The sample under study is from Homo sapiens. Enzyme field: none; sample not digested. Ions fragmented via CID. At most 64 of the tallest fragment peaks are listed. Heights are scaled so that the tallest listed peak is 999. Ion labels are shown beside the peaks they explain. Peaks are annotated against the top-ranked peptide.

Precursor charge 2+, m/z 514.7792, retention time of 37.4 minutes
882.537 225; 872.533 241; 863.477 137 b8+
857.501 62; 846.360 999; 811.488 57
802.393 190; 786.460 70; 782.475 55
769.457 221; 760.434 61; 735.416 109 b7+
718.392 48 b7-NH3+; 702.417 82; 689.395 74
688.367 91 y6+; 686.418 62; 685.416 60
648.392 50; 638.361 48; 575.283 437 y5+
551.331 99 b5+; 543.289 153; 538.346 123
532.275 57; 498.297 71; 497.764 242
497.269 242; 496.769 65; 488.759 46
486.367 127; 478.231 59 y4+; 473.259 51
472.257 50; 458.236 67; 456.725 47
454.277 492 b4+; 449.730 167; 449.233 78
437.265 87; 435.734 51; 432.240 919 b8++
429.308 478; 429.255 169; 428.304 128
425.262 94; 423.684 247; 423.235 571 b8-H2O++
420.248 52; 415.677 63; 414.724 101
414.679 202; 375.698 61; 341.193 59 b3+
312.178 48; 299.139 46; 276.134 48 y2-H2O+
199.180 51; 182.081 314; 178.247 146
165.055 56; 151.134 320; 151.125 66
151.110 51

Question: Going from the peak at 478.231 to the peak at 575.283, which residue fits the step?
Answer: The gap comes to 97.052. The residue that fits is proline (P), residue mass 97.053.

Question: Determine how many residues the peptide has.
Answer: It contains 9 residues.

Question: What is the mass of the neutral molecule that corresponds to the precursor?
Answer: It comes to 1027.544 Da, via (m/z − 1.00728) × 2.

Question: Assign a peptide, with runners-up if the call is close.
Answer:
#1 SPRIPPSQF (99%)